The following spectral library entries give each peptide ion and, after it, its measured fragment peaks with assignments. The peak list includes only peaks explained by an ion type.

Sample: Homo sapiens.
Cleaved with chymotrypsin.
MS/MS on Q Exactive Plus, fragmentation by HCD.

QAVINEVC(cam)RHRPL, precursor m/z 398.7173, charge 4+
101.071 19 a1
102.055 13 imm. E
110.071 22 imm. H
132.102 11 y1
133.043 18 imm. C(cam)
182.093 16 b2-18
229.154 14 y2
281.159 26 b3-18
299.170 14 b3
385.253 21 y3
411.210 13 y6-17(2+)
419.726 61 y6(2+)
469.261 39 y7(2+)
533.780 43 y8(2+)
582.289 43 y9-17(2+)
590.804 100 y9(2+)
638.829 18 y10-17(2+)
647.344 34 y10(2+)
Certainty: 99%

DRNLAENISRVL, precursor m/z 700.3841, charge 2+
102.055 4 imm. E
132.102 6 y1
201.122 7 internal IS
228.134 5 internal NL
231.170 4 y2
244.091 6 internal EN
255.108 10 b2-17
272.135 6 b2
369.151 10 b3-17
474.303 5 y4
576.787 5 b10-17(2+)
585.304 30 b10(2+)
634.362 6 y11-17(2+)
634.844 9 b11(2+)
642.871 100 y11(2+)
691.381 14 prec-18(2+)
691.875 37 prec-17(2+)
813.376 6 b7
830.466 10 y7
901.510 13 y8
1014.583 6 y9
1128.631 9 y10
1152.578 7 b10-17
Certainty: 99%

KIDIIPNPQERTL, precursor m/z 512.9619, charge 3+
101.071 11 imm. Q
132.101 6 y1
215.139 30 y2-18
339.202 6 b3-18
342.202 13 internal IDI
357.212 8 b3
363.200 6 y6-18(2+)
363.693 16 y6-17(2+)
372.205 99 y6(2+)
389.250 8 y3
442.300 8 a4
452.287 5 b4-18
469.239 5 y8-17(2+)
470.296 31 b4
477.752 7 y8(2+)
500.285 6 y4-18
518.292 35 y4
555.385 36 a5
583.380 75 b5
629.324 8 y5-17
646.352 37 y5
743.402 100 y6
777.451 6 b7-17
794.476 15 b7
857.449 7 y7
954.502 7 y8
Certainty: 99%

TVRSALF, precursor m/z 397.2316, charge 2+
120.081 100 imm. F
166.086 75 y1
173.128 11 a2
201.124 3 b2
249.145 2 b5-18(2+)
258.149 2 b5(2+)
279.169 2 y2
357.225 4 b3
444.255 4 b4
487.298 14 a5
497.280 2 b5-18
515.293 45 b5
593.339 11 y5
600.383 40 a6
628.378 47 b6
692.400 2 y6
Certainty: 99%

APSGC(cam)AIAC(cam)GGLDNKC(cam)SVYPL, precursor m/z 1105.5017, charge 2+
136.076 5 imm. Y
141.102 6 a2
169.097 4 b2
229.154 100 y2
233.127 4 internal YP-28
261.123 8 internal YP
347.136 6 internal C(cam)SV
392.218 37 y3
402.144 8 internal PSGC(cam)
445.185 5 a5
473.179 22 b5
510.202 4 internal C(cam)SVY
516.221 7 a6
544.216 21 b6
586.263 15 internal PSGC(cam)AI
629.307 19 a7
657.302 43 b7
728.339 23 b8
851.359 5 b17-18(2+)
860.376 10 b17(2+)
888.371 12 b9
901.383 4 b18-17(2+)
909.886 5 b18(2+)
977.937 8 y18(2+)
991.419 8 b19(2+)
1115.492 8 b12
1230.512 12 b13
1322.617 4 y12
1326.540 7 b14-18
1344.556 7 b14
1553.717 10 y14
1818.776 13 b18
1981.849 8 b19
Certainty: 95%
Also possible: PASGC(cam)AIAC(cam)GGLDNKC(cam)SVYPL - 5%